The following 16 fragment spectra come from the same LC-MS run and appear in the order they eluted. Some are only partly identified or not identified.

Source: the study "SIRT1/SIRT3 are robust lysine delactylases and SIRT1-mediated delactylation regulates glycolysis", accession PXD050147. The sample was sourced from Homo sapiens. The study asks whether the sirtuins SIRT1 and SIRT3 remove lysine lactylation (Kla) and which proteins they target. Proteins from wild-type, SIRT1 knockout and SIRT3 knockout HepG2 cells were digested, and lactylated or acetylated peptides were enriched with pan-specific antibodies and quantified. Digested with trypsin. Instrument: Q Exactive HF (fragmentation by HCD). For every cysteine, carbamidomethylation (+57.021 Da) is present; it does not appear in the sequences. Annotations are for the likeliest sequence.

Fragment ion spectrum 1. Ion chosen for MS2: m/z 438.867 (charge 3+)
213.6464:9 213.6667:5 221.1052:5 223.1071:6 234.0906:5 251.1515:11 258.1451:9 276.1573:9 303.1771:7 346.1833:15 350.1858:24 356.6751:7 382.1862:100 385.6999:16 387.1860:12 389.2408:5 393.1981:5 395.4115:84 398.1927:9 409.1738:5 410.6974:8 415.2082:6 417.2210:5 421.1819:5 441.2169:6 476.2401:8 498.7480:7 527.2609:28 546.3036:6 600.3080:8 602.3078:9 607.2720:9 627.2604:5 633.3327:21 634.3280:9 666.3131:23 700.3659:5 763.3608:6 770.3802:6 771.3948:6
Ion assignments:
a2+ 234.0906
y4+ 346.1833
y7++ 385.6999
internal GPEH 421.1819
y8-H2O++ 441.2169
y9++ 498.7480
y10++ 527.2609
y5+ 546.3036
y11++ 607.2720
y6+ 633.3327
y7+ 770.3802
Sequence: TCGPEHSK(+72.02)GGGR (high, 90%)
Modified residues: lactylation on K8
Bonds covered: 7 of 11
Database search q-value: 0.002

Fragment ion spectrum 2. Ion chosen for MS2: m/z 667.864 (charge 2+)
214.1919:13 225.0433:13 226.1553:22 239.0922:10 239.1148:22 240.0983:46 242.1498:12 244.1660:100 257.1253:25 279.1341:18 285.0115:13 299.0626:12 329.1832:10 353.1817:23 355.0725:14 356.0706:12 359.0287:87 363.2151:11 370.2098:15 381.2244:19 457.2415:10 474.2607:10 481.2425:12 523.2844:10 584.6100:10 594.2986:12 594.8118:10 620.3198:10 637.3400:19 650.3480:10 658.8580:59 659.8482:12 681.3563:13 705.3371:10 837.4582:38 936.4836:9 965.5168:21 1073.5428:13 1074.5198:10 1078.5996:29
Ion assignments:
y2-H2O+ 226.1553
b2-H2O+ 239.1148
b2-NH3+ 240.0983
internal QL 242.1498
y2+ 244.1660
b2+ 257.1253
internal QK(+72.02) 329.1832
b3-NH3+ 353.1817
y3-H2O+ 363.2151
b3+ 370.2098
y3+ 381.2244
internal QK(+72.02)Q 457.2415
b4-NH3+ 481.2425
internal K(+72.02)QQH 594.2986
b9++ 594.8118
y5-NH3+ 620.3198
y5+ 637.3400
precursor-H2O++ 658.8580
b5-NH3+ 681.3563
y6+ 837.4582
b7-H2O+ 936.4836
y7+ 965.5168
b8-H2O+ 1073.5428
y8+ 1078.5996
Sequence: QQLQK(+72.02)QQHPK (high, 90%)
Modified residues: lactylation on K5
Bonds covered: 7 of 9
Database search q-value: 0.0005

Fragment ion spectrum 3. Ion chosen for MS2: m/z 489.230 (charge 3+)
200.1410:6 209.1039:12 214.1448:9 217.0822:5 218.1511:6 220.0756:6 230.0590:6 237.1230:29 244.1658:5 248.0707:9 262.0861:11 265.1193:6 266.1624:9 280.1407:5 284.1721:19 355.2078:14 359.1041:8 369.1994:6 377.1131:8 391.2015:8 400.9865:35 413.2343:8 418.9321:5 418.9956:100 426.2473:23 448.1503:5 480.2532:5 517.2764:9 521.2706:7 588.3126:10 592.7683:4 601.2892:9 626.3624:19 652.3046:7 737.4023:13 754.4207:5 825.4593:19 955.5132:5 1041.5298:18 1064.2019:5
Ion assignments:
a2+ 237.1230
b2+ 265.1193
y2-H2O+ 266.1624
internal AAH 280.1407
y2+ 284.1721
y3+ 355.2078
internal CSE-H2O 359.1041
y6-NH3++ 369.1994
internal CSE 377.1131
y7++ 413.2343
y4+ 426.2473
internal CSEA 448.1503
y9++ 521.2706
y10-NH3++ 592.7683
y10++ 601.2892
y5+ 626.3624
y6-NH3+ 737.4023
y6+ 754.4207
y7+ 825.4593
y9+ 1041.5298
Sequence: YTCSEAQK(+72.02)AAHK (high, 90%)
Modified residues: lactylation on K8
Bonds covered: 8 of 11
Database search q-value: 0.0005

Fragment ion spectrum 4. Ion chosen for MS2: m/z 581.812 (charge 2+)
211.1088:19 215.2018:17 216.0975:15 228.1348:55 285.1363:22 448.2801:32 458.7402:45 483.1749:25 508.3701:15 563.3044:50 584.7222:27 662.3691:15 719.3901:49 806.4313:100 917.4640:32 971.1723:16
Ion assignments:
internal QS 216.0975
b3+ 228.1348
y3+ 448.2801
y8-H2O++ 458.7402
y4+ 563.3044
y5+ 662.3691
y6+ 719.3901
y7+ 806.4313
y8-NH3+ 917.4640
Sequence: GAVQSGVDK(+72.02)TK with an M+1 precursor (moderate, 70%) or GAVQSGVDKTK(+72.02) with an M+1 precursor (very low, 5%)
The fragments leave the site open.

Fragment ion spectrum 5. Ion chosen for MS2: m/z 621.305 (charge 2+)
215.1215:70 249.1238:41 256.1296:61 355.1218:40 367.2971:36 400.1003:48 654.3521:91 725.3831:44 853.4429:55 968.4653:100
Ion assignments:
b3-H2O+ 256.1296
y5+ 654.3521
y6+ 725.3831
y7+ 853.4429
y8+ 968.4653
Sequence: SSVDQAGK(+72.02)YSK (very low, 35%)

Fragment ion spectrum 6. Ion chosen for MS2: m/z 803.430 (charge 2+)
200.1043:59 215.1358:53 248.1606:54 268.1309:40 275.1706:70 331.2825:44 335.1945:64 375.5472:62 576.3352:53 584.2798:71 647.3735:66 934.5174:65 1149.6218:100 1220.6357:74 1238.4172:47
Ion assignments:
internal AQ 200.1043
y2+ 248.1606
y3+ 335.1945
y5+ 576.3352
y6+ 647.3735
y8+ 934.5174
y10+ 1149.6218
y11+ 1220.6357
Sequence: VSAQANTSK(+72.02)AQLSTK (high, 90%)
Modified residues: lactylation on K9
Bonds covered: 7 of 14
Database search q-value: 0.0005

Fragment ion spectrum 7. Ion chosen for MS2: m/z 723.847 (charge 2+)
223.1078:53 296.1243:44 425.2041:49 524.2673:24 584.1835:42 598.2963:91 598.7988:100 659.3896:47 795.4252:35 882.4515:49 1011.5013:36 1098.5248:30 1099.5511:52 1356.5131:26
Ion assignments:
a2+ 223.1078
y3+ 425.2041
y4+ 524.2673
y10++ 598.2963
y10++ M+1 598.7988
y6+ 795.4252
y7+ 882.4515
y8+ 1011.5013
y9+ 1098.5248
Sequence: YSPSESAK(+72.02)VYDK with an M+1 precursor (high, 90%)
Modified residues: lactylation on K8
Bonds covered: 7 of 11
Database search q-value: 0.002

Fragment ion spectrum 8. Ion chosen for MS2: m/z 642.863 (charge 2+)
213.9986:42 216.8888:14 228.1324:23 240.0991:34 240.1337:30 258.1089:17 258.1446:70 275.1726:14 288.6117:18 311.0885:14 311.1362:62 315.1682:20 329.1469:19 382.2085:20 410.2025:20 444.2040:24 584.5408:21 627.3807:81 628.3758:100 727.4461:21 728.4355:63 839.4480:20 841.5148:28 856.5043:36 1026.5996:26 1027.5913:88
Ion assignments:
b2-H2O+ 240.1337
b2+ 258.1446
y2+ 275.1726
b3+ 315.1682
b4+ 444.2040
y6+ 627.3807
y7+ 728.4355
y8+ 841.5148
y10+ 1027.5913
Sequence: GK(+72.02)GEITPAAIQK (high, 90%)
Modified residues: lactylation on K2
Bonds covered: 6 of 11
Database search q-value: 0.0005

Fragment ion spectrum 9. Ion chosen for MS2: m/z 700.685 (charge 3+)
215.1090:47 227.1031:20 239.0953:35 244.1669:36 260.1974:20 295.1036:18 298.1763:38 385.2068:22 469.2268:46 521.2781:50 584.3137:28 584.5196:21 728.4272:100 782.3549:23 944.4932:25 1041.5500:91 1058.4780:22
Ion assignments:
internal EP 227.1031
y2+ 260.1974
internal PK(+72.02) 298.1763
internal PK(+72.02)S 385.2068
internal EPEI 469.2268
y9++ 521.2781
y6+ 728.4272
y8+ 944.4932
y9+ 1041.5500
Sequence: GKPK(+72.02)SQACEPSEPEIEIK with an M+1 precursor (very low, 20%) or GK(+72.02)PKSQACEPSEPEIEIK with an M+1 precursor (very low, 20%)
The fragments leave the site open.

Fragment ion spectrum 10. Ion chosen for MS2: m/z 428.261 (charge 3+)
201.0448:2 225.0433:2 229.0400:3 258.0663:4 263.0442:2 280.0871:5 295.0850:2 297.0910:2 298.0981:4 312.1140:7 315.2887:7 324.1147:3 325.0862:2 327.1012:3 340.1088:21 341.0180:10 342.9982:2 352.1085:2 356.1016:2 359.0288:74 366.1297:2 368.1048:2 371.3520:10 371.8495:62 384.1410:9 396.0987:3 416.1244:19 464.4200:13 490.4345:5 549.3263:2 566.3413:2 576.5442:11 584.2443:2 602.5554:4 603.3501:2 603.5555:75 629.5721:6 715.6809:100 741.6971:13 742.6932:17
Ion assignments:
y8++ 549.3263
b5+ 566.3413
y4+ 603.3501
Sequence: AIRPQIDLK(+72.02)R with an M+1 precursor (very low, 35%)

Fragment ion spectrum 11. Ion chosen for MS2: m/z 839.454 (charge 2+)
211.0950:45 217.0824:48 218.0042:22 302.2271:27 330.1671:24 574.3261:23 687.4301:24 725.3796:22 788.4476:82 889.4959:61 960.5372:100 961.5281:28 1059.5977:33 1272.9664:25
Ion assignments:
b2+ 217.0824
b3+ 330.1671
y7+ 788.4476
y8+ 889.4959
y9+ 960.5372
y10+ 1059.5977
Sequence: TDLSTTVATPSSGLK(+72.02)K (very low, 35%)

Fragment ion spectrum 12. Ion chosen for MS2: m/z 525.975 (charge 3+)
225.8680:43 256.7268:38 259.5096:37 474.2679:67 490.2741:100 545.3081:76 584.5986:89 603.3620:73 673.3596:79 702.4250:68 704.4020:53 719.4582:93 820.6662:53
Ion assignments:
y4+ 474.2679
b4+ 490.2741
y5+ 545.3081
b5+ 603.3620
y6+ 673.3596
b6+ 702.4250
Sequence: RYIGIVK(+72.02)QAGLER with an M+1 precursor (high, 90%)
Modified residues: lactylation on K7
Bonds covered: 6 of 12
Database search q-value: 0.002

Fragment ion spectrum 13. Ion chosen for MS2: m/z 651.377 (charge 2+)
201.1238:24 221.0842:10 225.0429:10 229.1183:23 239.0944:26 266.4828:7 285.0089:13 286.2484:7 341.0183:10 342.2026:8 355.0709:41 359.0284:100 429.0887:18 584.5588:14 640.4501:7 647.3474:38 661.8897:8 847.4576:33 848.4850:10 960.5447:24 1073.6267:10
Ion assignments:
a2+ 201.1238
b2+ 229.1183
b3+ 342.2026
y6+ 647.3474
y7+ 847.4576
y8+ 960.5447
y9+ 1073.6267
Sequence: EVLLK(+72.02)TNLSGR (low, 40%)

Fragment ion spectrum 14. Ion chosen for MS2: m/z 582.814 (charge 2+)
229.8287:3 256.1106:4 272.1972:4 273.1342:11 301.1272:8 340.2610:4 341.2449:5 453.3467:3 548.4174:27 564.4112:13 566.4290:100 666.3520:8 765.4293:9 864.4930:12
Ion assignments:
a2+ 273.1342
b2+ 301.1272
y5+ 666.3520
y6+ 765.4293
y7+ 864.4930
Sequence: NWVVSK(+72.02)FGR (very low, 35%)

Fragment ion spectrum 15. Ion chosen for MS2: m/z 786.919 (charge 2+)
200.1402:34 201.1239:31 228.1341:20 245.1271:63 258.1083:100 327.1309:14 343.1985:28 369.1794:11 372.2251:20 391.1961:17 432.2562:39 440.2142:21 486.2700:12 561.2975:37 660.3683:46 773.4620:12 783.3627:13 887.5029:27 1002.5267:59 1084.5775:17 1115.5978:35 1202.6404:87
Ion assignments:
internal NL-CO 200.1402
internal IS 201.1239
internal NL 228.1341
b3+ 258.1083
y3+ 432.2562
b5-H2O+ 440.2142
y4+ 561.2975
y5+ 660.3683
y6+ 773.4620
b8-NH3+ 783.3627
y7+ 887.5029
y8+ 1002.5267
y9+ 1115.5978
y10+ 1202.6404
Sequence: AADISLDNLVEGK(+72.02)R (high, 90%)
Modified residues: lactylation on K13
Bonds covered: 9 of 13
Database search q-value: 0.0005

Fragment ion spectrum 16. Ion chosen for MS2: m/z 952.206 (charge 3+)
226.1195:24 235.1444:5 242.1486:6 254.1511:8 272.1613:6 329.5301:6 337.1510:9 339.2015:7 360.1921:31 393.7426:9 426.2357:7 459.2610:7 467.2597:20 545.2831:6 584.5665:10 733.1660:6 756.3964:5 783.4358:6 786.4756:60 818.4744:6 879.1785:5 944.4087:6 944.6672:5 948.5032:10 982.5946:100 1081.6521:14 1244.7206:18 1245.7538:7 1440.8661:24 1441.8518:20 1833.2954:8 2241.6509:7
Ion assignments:
internal PQ 226.1195
internal QI 242.1486
b3-H2O+ 254.1511
b3+ 272.1613
internal PQI 339.2015
internal PVY 360.1921
y6++ 393.7426
internal PK(+72.02)Q 426.2357
internal PVYV 459.2610
internal PQIQ 467.2597
y6+ 786.4756
b9+ 948.5032
y8+ 982.5946
y9+ 1081.6521
y10+ 1244.7206
y12+ 1440.8661
Sequence: LASLFSSLEPQIQPVYVPVPK(+72.02)QTIK (low, 40%)